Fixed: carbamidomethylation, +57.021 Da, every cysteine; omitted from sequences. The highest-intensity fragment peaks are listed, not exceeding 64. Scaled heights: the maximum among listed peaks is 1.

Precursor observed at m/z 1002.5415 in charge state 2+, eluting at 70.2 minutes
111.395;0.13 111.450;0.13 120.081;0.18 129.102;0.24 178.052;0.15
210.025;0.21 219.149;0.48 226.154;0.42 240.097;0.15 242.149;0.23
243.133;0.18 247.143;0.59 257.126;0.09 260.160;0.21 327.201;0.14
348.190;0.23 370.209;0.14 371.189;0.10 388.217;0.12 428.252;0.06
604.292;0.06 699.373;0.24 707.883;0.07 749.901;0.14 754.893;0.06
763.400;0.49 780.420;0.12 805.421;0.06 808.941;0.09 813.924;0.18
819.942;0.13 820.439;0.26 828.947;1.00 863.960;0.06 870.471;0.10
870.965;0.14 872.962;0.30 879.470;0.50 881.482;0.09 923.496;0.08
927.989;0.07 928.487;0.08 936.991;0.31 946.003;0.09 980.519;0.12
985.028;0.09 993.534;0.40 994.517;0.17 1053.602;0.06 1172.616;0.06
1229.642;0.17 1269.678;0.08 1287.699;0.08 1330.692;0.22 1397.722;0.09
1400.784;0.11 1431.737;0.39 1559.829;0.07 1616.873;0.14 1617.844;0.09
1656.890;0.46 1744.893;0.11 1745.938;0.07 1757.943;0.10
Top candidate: FVTPKTTGARVELSEQQL
Confidence in the match: 99%
Chemical formula: C88H146N24O29
Mass error: -0.2 ppm
Bonds covered: 12 of 17
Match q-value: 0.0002
Measured neutral mass: 2003.068 Da
Peak assignments:
111.395;0.13[unknown] 111.450;0.13[unknown] 120.081;0.18[imm. F] 129.102;0.24[unknown] 178.052;0.15[unknown]
210.025;0.21[unknown] 219.149;0.48[a2] 226.154;0.42[internal PK] 240.097;0.15[unknown] 242.149;0.23[y2-H2O]
243.133;0.18[y2-NH3] 247.143;0.59[b2] 257.126;0.09[internal QQ] 260.160;0.21[y2] 327.201;0.14[internal TPK]
348.190;0.23[b3] 370.209;0.14[y3-H2O] 371.189;0.10[y3-NH3] 388.217;0.12[y3] 428.252;0.06[internal TPKT]
604.292;0.06[y5] 699.373;0.24[unknown] 707.883;0.07[unknown] 749.901;0.14[unknown] 754.893;0.06[unknown]
763.400;0.49[unknown] 780.420;0.12[y14 2+] 805.421;0.06[unknown] 808.941;0.09[unknown] 813.924;0.18[unknown]
819.942;0.13[y15-H2O 2+] 820.439;0.26[y15-NH3 2+] 828.947;1.00[y15 2+] 863.960;0.06[b16-H2O 2+] 870.471;0.10[y16-H2O 2+]
870.965;0.14[y16-NH3 2+] 872.962;0.30[b16 2+] 879.470;0.50[y16 2+] 881.482;0.09[unknown] 923.496;0.08[unknown]
927.989;0.07[b17-H2O 2+] 928.487;0.08[b17-H2O 2+ M+1] 936.991;0.31[b17 2+] 946.003;0.09[unknown] 980.519;0.12[unknown]
985.028;0.09[unknown] 993.534;0.40[parent-H2O 2+] 994.517;0.17[unknown] 1053.602;0.06[unknown] 1172.616;0.06[y10]
1229.642;0.17[y11] 1269.678;0.08[unknown] 1287.699;0.08[b12] 1330.692;0.22[y12] 1397.722;0.09[unknown]
1400.784;0.11[b13] 1431.737;0.39[y13] 1559.829;0.07[y14] 1616.873;0.14[unknown] 1617.844;0.09[unknown]
1656.890;0.46[y15] 1744.893;0.11[unknown] 1745.938;0.07[unknown] 1757.943;0.10[y16]

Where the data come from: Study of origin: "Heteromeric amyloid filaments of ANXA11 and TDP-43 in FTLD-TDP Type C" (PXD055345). Organism(s): Homo sapiens. Sample conditions: material: prefrontal cortex, sarkosyl-insoluble filament extract; clinical group: FTLD-TDP type C; extract: sarkosyl-insoluble, chymotrypsin digest; fraction: 4. The proteins underwent chymotrypsin digestion. Measured on Q Exactive Plus (HCD).